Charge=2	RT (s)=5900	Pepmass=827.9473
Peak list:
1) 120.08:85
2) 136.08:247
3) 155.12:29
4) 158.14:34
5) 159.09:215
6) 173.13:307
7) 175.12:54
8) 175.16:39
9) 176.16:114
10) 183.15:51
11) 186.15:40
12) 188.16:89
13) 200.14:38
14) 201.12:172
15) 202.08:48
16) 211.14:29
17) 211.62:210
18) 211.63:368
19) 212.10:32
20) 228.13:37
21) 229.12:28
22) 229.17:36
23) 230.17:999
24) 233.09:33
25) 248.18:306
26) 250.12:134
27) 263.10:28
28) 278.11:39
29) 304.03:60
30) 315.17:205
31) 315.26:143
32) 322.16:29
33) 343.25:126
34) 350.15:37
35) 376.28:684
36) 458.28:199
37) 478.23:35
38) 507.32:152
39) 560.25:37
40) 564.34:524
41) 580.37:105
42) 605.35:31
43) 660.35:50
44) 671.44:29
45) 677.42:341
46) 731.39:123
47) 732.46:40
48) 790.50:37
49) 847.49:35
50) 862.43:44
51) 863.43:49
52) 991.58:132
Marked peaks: 376.28 y1 +K[TMT6plex], 507.32 y2 +M, 564.34 y3 +G, 677.42 y4 +L, 790.50 y5 +L, 991.58 y7 +SN, 201.12 b2 +SL, 315.17 b3 +N, 478.23 b4 +Y, 173.13 a2, 200.14 internal LN-CO, 202.08 internal SN, 228.13 internal LN, 250.12 internal NY-CO, 278.11 internal NY, 322.16 internal YW-CO, 350.15 internal YW, 136.08 imm. Y, 159.09 imm. W, 230.17 cleaved tag
Possible peptides:
  SLNYWSNLLGMK[TMT6plex] (prob. 0.99)
Mods: a TMT 6/10/11-plex tag on K12
Molecular formula: C73[13C]4H120N17[15N]O20S
Explained intensity: 62%
Bond coverage: 9 of 11
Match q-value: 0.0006
Protein's organism: Mus musculus
Observed mass: 1653.880 Da
Residues the ladder does not order: S1-L2, S6-N7

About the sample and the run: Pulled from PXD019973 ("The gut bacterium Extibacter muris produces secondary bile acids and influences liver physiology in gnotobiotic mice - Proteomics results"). Origin (species): Mus musculus. Sample conditions: material: liver. Digestion: trypsin. Measurements were performed with Q Exactive HF as the instrument.